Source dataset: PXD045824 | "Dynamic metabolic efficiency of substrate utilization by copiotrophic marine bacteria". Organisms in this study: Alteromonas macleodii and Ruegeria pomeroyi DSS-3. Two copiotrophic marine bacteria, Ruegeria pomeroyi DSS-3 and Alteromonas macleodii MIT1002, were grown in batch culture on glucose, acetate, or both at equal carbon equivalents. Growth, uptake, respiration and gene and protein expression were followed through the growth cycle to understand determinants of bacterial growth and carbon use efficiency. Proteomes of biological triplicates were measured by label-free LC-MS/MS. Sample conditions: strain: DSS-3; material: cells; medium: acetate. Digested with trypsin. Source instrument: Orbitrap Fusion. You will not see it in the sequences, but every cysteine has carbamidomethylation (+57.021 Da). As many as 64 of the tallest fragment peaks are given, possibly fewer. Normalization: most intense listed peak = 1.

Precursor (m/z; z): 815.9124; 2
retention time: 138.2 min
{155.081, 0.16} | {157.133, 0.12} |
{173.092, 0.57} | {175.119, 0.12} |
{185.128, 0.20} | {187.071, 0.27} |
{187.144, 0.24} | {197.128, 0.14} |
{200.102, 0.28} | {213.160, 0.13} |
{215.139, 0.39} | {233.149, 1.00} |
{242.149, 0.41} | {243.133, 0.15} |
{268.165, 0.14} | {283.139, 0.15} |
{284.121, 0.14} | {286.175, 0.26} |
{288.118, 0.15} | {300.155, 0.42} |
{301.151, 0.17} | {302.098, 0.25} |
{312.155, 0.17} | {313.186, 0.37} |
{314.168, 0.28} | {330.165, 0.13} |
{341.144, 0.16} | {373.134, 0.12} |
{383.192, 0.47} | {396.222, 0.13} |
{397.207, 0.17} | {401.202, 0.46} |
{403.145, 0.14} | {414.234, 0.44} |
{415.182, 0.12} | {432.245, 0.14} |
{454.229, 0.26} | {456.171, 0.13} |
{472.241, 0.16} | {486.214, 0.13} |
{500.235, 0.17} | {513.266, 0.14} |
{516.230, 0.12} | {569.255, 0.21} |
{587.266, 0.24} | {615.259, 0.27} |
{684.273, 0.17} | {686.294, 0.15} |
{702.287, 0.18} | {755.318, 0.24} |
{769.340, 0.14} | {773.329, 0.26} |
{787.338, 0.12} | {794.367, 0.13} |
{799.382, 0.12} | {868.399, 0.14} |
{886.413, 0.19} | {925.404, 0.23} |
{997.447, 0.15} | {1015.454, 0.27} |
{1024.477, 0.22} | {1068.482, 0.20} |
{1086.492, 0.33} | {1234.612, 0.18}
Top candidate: ADLTADDALEALQATL (very high)
Calculated monoisotopic mass: 1629.8097 Da | Explained intensity: 74% | Protein match: 5'-nucleotidase SurE (surE, Q5LQ08) | Position in protein: 245-260 | Organism: Ruegeria pomeroyi | Stretches of unproven order: A1-D2, Q13-A14, T15-L16
Fragment annotation:
  233.149 y2+
  432.245 y4+
  187.071 b2+
  300.155 b3+
  401.202 b4+
  472.241 b5+
  587.266 b6+
  702.287 b7+
  773.329 b8+
  886.413 b9+
  1015.454 b10+
  1086.492 b11+
  215.139 y2-H2O+
  286.175 y3-H2O+
  414.234 y4-H2O+
  383.192 b4-H2O+
  454.229 b5-H2O+
  569.255 b6-H2O+
  755.318 b8-H2O+
  868.399 b9-H2O+
  997.447 b10-H2O+
  1068.482 b11-H2O+
  155.081 internal TA-H2O
  157.133 internal AL-CO
  173.092 internal TA
  185.128 internal AL
  200.102 internal QA
  242.149 internal LQ
  243.133 internal LE
  283.139 internal QAT-H2O
  288.118 internal TAD
  301.151 internal QAT
  302.098 internal ADD
  312.155 internal DLT-H2O
  313.186 internal ALQ
  314.168 internal ALE
  330.165 internal DLT
  373.134 internal ADDA
  403.145 internal TADD
  415.182 internal DDAL
Another precursor seems to contribute: VLMLDEPTAGVSPIVMDELFDR, charge 3, m/z 816.41; its peaks: y1+ 175.119, b2+ 213.160, y6+ 794.367, y7+ 925.404, y8+ 1024.477, y10+ 1234.612